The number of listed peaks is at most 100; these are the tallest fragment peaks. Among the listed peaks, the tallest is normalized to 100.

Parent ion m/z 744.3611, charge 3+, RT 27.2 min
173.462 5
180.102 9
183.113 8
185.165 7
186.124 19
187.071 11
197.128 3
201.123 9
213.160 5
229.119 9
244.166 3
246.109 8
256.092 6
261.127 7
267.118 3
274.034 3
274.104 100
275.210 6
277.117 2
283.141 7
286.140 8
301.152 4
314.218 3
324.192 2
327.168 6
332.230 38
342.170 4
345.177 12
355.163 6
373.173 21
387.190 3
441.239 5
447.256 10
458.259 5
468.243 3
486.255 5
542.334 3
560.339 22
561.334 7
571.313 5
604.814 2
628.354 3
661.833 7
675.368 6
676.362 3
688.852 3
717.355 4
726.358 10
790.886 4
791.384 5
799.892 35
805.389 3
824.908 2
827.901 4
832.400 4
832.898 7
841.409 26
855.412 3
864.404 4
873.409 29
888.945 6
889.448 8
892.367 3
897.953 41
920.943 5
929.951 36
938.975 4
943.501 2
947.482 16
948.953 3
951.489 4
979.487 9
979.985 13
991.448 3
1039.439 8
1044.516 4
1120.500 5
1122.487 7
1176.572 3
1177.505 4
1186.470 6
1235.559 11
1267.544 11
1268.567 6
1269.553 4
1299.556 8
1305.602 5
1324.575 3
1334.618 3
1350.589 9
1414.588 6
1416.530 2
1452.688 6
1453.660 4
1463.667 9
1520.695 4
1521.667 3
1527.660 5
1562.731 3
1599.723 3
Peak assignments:
274.10,b3+
897.95,y15-CH4SO++
332.23,y3+
929.95,y15++
799.89,y13++
873.41,y14++
841.41,y14-CH4SO++
560.34,y5+
373.17,b4+
186.12,internal-GK
947.48,y16-CH4SO++
979.99,y16++ isotope
345.18,a4+
187.07,internal-GE
726.36,y12++
447.26,y4+
979.49,y16++
201.12,internal-EV-CO
229.12,internal-EV
246.11,a3+
286.14,internal-GEV
661.83,y11++
261.13,internal-LM(ox)
185.17,internal-VL-CO
256.09,b3-H2O+
275.21,y2+
355.16,b4-H2O+
675.37,y6+
486.26,b5+
458.26,a5+
213.16,internal-VL
791.38,y13-NH3++
920.94,y15-H2O++
301.15,internal-DGK
951.49,y8+
864.40,y14-H2O++
790.89,y13-H2O++
717.36,y12-H2O++
468.24,b5-H2O+
542.33,y5-H2O+
314.22,y3-H2O+
604.81,y10++
277.12,internal-FE
Best match: SGEVLM(ox)FENTRFEDLDGKK
Certainty: confident, 99%
PTMs: oxidation on M6; Elemental formula: C96H151N25O34S; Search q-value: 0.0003; Taxon: Fusobacterium nucleatum; Residues whose order the peaks leave open: S1-E3, T10-R11, F12-E13

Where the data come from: The analysed material came from Fusobacterium nucleatum subsp. nucleatum ATCC 23726. Protease: trypsin. Instrument = Orbitrap Fusion; fragmentation = HCD.